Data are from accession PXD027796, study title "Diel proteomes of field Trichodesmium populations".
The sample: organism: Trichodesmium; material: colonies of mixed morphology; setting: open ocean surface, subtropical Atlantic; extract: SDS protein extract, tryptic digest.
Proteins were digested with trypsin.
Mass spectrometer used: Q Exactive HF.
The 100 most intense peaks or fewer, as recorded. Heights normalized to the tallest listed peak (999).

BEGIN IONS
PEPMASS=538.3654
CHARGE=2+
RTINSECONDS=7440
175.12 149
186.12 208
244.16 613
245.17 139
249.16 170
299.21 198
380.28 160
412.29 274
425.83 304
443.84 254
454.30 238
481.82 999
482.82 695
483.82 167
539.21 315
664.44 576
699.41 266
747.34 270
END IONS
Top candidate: IGKLPIPIPK
Reliability: 0.99
Modified residues: none | Formula: C53H94N12O11 | Calculated mass: 1074.7165 Da | Error: -0.2 ppm | Precursor neutral mass: 1074.716 Da | Residues the ladder does not order: G2-K3, P5-I6, P7-I8, P9-K10
Fragment assignments:
GK internal: 186.12
y2: 244.16
y2 13C: 245.17
b3: 299.21
b4: 412.29
y4: 454.30
y9++: 481.82
y6: 664.44